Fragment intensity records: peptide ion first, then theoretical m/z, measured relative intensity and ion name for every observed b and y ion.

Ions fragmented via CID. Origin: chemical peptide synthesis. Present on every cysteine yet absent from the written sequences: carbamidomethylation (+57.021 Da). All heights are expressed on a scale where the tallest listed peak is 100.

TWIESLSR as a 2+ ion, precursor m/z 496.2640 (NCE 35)
'262.1510': 4 y2
'288.1343': 55 b2
'375.2350': 2 y3
'401.2183': 11 b3
'445.7402': 2 y7^2
'462.2671': 9 y4
'530.2609': 4 b4
'591.3097': 30 y5
'617.2930': 1 b5
'704.3937': 100 y6
'730.3770': 2 b6

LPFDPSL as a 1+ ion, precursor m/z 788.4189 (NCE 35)
'316.1867': 17 y3
'358.2125': 4 b3
'431.2137': 10 y4
'473.2395': 100 b4
'570.2922': 4 b5
'578.2820': 1 y5
'657.3243': 15 b6
'675.3348': 29 y6

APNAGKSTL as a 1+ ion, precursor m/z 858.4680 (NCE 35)
'283.1401': 13 b3
'354.1772': 18 b4
'411.1987': 21 b5
'448.2766': 16 y4
'505.2980': 23 y5
'539.2936': 100 b6
'576.3351': 30 y6
'626.3256': 37 b7
'690.3781': 41 y7
'727.3734': 68 b8
'787.4308': 11 y8

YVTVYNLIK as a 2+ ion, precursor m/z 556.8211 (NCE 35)
'260.1969': 3 y2
'263.1390': 24 b2
'364.1867': 6 b3
'373.2809': 1 y3
'425.7553': 32 y7^2
'463.2551': 6 b4
'475.2895': 2 y8^2
'487.3239': 5 y4
'626.3184': 1 b5
'650.3872': 28 y5
'749.4556': 11 y6
'850.5033': 100 y7
'853.4454': 5 b7
'949.5717': 3 y8
'966.5295': 4 b8

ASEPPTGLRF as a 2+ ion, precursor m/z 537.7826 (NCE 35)
'166.0863': 1 y1
'288.1190': 2 b3
'322.1874': 5 y2
'345.7003': 7 y6^2
'385.1718': 2 b4
'394.2267': 100 y7^2
'455.2431': 7 b9^2
'458.7480': 5 y8^2
'492.2929': 3 y4
'690.3933': 5 y6
'753.3777': 2 b8
'787.4461': 22 y7
'909.4789': 2 b9

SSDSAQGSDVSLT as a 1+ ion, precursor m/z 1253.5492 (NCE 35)
'448.1674': 1 b5
'576.2260': 6 b6
'633.2474': 1 b7
'678.3304': 6 y7
'720.2795': 5 b8
'806.3890': 16 y8
'835.3065': 21 b9
'877.4261': 6 y9
'934.3748': 78 b10
'964.4582': 5 y10
'1021.4069': 33 b11
'1079.4851': 2 y11
'1134.4910': 100 b12

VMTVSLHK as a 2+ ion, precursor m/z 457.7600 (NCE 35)
'147.1128': 2 y1
'231.1162': 15 b2
'284.1717': 4 y2
'332.1638': 6 b3
'342.7056': 11 y6^2
'397.2558': 3 y3
'408.2258': 16 y7^2
'431.2323': 1 b4
'484.2878': 13 y4
'583.3562': 13 y5
'631.3484': 2 b6
'684.4039': 100 y6
'768.4073': 7 b7
'815.4444': 7 y7